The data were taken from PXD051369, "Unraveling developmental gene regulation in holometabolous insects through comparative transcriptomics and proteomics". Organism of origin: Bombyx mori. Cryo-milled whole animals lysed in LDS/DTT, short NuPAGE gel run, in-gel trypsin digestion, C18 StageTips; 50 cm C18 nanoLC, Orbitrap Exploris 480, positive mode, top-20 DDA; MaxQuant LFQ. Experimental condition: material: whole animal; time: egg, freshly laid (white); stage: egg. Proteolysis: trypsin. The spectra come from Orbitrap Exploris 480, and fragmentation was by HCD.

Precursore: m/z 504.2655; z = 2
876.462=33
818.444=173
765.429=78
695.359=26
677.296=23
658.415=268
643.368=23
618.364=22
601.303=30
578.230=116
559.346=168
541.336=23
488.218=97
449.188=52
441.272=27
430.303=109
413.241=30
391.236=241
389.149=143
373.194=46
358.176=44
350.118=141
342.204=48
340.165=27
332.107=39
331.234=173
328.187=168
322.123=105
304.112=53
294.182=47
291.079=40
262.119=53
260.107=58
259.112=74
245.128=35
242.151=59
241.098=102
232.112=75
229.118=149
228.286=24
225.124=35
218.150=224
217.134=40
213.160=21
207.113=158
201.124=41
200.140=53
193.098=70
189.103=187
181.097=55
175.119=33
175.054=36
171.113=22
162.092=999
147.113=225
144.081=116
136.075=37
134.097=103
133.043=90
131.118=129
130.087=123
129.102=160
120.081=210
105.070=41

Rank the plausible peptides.
[+42.0106]-FC[+57.0215]VEVLAK
Confidence in the match: 90%

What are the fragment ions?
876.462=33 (unknown)
818.444=173 (y7)
765.429=78 (unknown)
695.359=26 (unknown)
677.296=23 (b5)
658.415=268 (y6)
643.368=23 (unknown)
618.364=22 (unknown)
601.303=30 (unknown)
578.230=116 (b4)
559.346=168 (y5)
541.336=23 (y5-H2O)
488.218=97 (int. C[+57.0215]VEV)
449.188=52 (b3)
441.272=27 (int. VEVL)
430.303=109 (y4)
413.241=30 (int. EVLA)
391.236=241 (unknown)
389.149=143 (int. C[+57.0215]VE)
373.194=46 (unknown)
358.176=44 (unknown)
350.118=141 (b2)
342.204=48 (int. EVL)
340.165=27 (unknown)
332.107=39 (b2-H2O)
331.234=173 (y3)
328.187=168 (int. VEV)
322.123=105 (a2)
304.112=53 (unknown)
294.182=47 (unknown)
291.079=40 (unknown)
262.119=53 (unknown)
260.107=58 (int. C[+57.0215]V)
259.112=74 (unknown)
245.128=35 (unknown)
242.151=59 (unknown)
241.098=102 (unknown)
232.112=75 (int. C[+57.0215]V-CO)
229.118=149 (int. VE)
228.286=24 (unknown)
225.124=35 (unknown)
218.150=224 (y2)
217.134=40 (unknown)
213.160=21 (int. VL)
207.113=158 (unknown)
201.124=41 (y2-NH3)
200.140=53 (y2-H2O)
193.098=70 (unknown)
189.103=187 (unknown)
181.097=55 (unknown)
175.119=33 (unknown)
175.054=36 (unknown)
171.113=22 (unknown)
162.092=999 (a1)
147.113=225 (y1)
144.081=116 (unknown)
136.075=37 (unknown)
134.097=103 (unknown)
133.043=90 (imm(C(cam)))
131.118=129 (unknown)
130.087=123 (y1-NH3)
129.102=160 (y1-H2O)
120.081=210 (imm(F))
105.070=41 (unknown)

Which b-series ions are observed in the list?
b2, b3, b4 and b5.

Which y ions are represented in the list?
y1, y2, y3, y4, y5, y6 and y7.

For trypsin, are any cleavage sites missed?
No.